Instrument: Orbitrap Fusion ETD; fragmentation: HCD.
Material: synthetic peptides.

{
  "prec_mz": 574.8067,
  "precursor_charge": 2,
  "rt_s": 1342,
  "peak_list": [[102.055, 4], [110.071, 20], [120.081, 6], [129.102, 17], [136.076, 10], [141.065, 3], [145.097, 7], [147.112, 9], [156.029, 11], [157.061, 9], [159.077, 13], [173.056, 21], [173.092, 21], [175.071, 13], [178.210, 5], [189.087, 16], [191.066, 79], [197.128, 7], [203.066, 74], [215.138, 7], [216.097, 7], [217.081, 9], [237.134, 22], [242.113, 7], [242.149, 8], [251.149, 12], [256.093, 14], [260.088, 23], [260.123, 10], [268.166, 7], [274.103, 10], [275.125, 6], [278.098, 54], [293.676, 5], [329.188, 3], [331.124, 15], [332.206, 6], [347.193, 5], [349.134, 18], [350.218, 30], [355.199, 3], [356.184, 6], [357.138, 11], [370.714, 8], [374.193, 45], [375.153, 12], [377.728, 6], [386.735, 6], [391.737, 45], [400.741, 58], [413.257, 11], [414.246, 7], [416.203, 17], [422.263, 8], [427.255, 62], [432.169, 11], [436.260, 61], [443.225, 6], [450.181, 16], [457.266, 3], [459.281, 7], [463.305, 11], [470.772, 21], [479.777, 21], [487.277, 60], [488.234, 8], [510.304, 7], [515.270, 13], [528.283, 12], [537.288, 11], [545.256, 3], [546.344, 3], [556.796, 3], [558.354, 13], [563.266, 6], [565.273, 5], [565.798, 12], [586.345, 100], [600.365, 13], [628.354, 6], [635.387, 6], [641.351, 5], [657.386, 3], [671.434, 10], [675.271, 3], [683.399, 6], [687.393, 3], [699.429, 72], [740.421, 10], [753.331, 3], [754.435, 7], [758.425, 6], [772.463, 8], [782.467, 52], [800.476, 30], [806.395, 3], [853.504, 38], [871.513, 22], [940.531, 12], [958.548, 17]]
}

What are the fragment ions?
191.07  y2
278.10  y3
349.13  y4
450.18  y5
563.27  y6
237.13  b2
374.19  b3
487.28  b4
586.35  b5
293.68  b5(2+)
699.43  b6
350.22  b6(2+)
800.48  b7
400.74  b7(2+)
871.51  b8
436.26  b8(2+)
958.55  b9
479.78  b9(2+)
537.29  b10(2+)
173.06  y2-18
260.09  y3-18
331.12  y4-18
432.17  y5-18
545.26  y6-18
356.18  b3-18
782.47  b7-18
391.74  b7-18(2+)
853.50  b8-18
427.26  b8-18(2+)
940.53  b9-18
470.77  b9-18(2+)
528.28  b10-18(2+)
459.28  a4
558.35  a5
671.43  a6
565.80  precursor-18(2+)
141.07  int(AS-18)
145.10  int(TA-28)
159.08  int(AS)
173.09  int(TA)
175.07  int(SD-28)
197.13  int(LT-18)
203.07  int(SD)
215.14  int(LT)
242.11  int(TAS-18)
251.15  int(HL)
256.09  int(ASD-18)
260.12  int(TAS)
274.10  int(ASD)
275.13  int(HH)
375.15  int(TASD)
463.31  int(HLVL)
110.07  immonium H

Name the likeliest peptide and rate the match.
VHHLVLTASDG (0.99)

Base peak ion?
m/z 586.345, ion b5, the first 5 residues (VHHLV), charge 1+.

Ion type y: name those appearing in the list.
y2, y3, y4, y5 and y6.